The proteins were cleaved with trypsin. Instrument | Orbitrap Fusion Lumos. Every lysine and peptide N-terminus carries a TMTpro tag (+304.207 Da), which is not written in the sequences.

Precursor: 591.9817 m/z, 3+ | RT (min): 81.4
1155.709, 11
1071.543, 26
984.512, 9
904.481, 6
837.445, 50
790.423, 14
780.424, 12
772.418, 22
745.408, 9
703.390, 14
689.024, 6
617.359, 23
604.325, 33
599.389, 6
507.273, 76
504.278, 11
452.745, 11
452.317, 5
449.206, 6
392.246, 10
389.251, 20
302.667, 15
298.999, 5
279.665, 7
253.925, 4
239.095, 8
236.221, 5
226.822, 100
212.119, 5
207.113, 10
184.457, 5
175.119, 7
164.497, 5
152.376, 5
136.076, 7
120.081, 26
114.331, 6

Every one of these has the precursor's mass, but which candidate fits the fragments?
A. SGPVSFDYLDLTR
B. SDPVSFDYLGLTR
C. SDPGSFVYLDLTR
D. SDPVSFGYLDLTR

D; SDPVSFGYLDLTR.

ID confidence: 99%
Fragment matches:
ion	m/z
imm F	120.08
imm Y	136.08
y1	175.12
y3	389.25
b1	392.25
int(GYLD)	449.21
y4	504.28
b2	507.27
b3	604.33
y5	617.36
b4	703.39
b5-H2O	772.42
y6	780.42
b5	790.42
y7	837.45
y8	984.51
y9	1071.54